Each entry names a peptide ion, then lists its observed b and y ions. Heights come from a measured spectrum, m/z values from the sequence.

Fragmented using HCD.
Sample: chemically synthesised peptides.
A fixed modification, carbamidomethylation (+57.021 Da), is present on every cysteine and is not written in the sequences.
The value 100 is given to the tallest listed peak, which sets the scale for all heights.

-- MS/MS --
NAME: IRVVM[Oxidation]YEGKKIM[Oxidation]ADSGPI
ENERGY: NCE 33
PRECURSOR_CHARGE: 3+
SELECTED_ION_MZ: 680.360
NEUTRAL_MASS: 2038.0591
m/z|Relative|Ion
132.102|2|y1
229.155|100|y2
270.192|3|b2
286.176|13|y3
308.186|6|b5++
369.261|2|b3
373.208|2|y4
454.239|2|b7++
468.329|9|b4
610.845|5|b10++
615.365|12|b5
631.326|2|y12++
667.387|4|b11++
740.904|3|b12++
776.423|4|b13++
778.428|6|b6
833.936|8|b14++
877.452|4|b15++
905.963|34|b16++
907.471|12|b7
963.495|2|y17++
964.492|3|b8
1092.587|5|b9
1132.603|2|y11

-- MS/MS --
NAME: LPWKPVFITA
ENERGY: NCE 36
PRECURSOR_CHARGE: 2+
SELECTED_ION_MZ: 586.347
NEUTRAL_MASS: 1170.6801
m/z|Relative|Ion
191.103|100|y2
211.144|21|b2
304.187|3|y3
361.223|4|b6++
397.223|14|b3
434.758|9|b7++
451.255|2|y4
525.318|19|b4
529.805|3|y9++
622.371|3|b5
647.376|10|y6
721.440|18|b6
775.471|6|y7
868.508|63|b7
961.551|5|y8
981.592|13|b8
1058.603|2|y9

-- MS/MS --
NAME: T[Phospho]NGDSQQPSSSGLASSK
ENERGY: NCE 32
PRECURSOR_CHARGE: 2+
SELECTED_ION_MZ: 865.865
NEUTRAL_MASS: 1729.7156
m/z|Relative|Ion
147.113|3|y1
234.145|5|y2
321.177|9|y3
392.214|9|y4
505.298|3|y5
562.320|6|y6
649.352|6|y7
736.384|5|y8
823.416|5|y9
920.468|100|y10
1048.527|11|y11
1176.585|3|y12
1263.618|5|y13
1378.645|4|y14

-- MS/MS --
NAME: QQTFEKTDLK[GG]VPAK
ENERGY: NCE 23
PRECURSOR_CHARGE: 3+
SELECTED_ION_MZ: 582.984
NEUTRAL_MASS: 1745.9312
m/z|Relative|Ion
147.113|12|y1
218.150|5|y2
257.124|14|b2
315.203|40|y3
328.708|4|y5++
358.172|3|b3
385.250|12|y6++
414.271|24|y4
442.764|3|y7++
489.730|4|b8++
493.287|6|y8++
557.335|21|y9++
621.856|45|y10++
656.409|24|y5
695.390|46|y11++
745.914|100|y12++
769.493|12|y6
800.920|5|b13++
809.944|11|y13++
884.520|9|y7
985.568|6|y8

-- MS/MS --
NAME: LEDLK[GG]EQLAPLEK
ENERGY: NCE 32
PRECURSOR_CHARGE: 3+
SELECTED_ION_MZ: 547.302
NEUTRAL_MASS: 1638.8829
m/z|Relative|Ion
147.113|19|y1
243.134|32|b2
243.650|6|y4++
276.155|20|y2
279.168|2|y5++
357.195|1|b5++
358.161|26|b3
389.239|7|y3
421.716|2|b6++
471.245|18|b4
485.746|2|b7++
486.292|100|y4
542.288|1|b8++
557.329|50|y5
585.330|14|y9++
641.872|5|y10++
670.413|26|y6
699.385|3|y11++
713.383|5|b5
763.907|2|y12++
798.472|10|y7
842.425|3|b6
927.515|18|y8
970.484|5|b7
1169.652|3|y9

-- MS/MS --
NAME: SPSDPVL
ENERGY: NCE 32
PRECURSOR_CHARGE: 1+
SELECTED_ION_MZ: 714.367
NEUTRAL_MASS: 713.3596
m/z|Relative|Ion
185.092|37|b2
231.170|11|y2
272.124|10|b3
328.223|94|y3
387.151|100|b4
443.250|11|y4
484.204|23|b5
583.272|28|b6
627.335|8|y6

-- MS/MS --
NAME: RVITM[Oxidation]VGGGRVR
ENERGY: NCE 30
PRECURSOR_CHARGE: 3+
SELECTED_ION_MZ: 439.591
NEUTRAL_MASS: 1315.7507
m/z|Relative|Ion
175.119|70|y1
256.177|24|b2
272.669|27|y5++
301.180|41|y6++
309.176|35|b5++
350.714|41|y7++
369.261|49|b3
470.309|59|b4
522.293|59|b10++
531.298|43|y10++
544.331|32|y5
580.832|76|y11++
601.353|65|y6
617.344|100|b5
700.421|30|y7

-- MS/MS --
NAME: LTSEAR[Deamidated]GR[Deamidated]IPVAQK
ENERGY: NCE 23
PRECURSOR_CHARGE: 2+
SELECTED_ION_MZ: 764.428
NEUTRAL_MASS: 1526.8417
m/z|Relative|Ion
147.113|7|y1
215.139|5|b2
275.171|10|y2
346.208|26|y3
431.214|7|b4
445.277|2|y4
502.251|12|b5
542.330|100|y5
549.325|3|y10++
613.846|2|y11++
627.346|1|b12++
655.414|21|y6
657.362|15|y12++
659.336|13|b6
707.886|3|y13++
716.357|2|b7
812.499|5|y7
869.520|44|y8
873.442|6|b8
986.527|21|b9
1026.605|11|y9
1097.643|8|y10
1182.648|6|b11
1226.685|1|y11
1253.685|3|b12
1313.717|2|y12
1381.743|3|b13

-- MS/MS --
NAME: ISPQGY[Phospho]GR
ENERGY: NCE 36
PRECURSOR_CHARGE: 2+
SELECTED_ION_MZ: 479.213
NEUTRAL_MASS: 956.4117
m/z|Relative|Ion
175.119|5|y1
201.123|9|b2
232.140|3|y2
266.599|1|y4++
330.629|3|y5++
379.155|75|y6++
422.671|3|y7++
475.170|6|y3
532.192|100|y4
660.250|8|y5
757.303|39|y6
844.335|6|y7

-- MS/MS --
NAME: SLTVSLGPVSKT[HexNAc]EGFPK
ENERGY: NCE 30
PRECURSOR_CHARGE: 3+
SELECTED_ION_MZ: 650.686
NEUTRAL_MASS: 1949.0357
m/z|Relative|Ion
147.113|2|y1
201.123|100|b2
244.166|69|y2
302.171|43|b3
391.234|6|y3
401.239|5|b4
448.255|15|y4
488.271|9|b5
646.840|8|y10++
658.377|4|b7
675.351|16|y11++
731.893|13|y12++
775.409|56|y13++
824.943|22|y14++
875.467|54|y15++
881.425|1|y6
1009.520|2|y7
1096.552|8|y8
1292.673|5|y10
1349.695|4|y11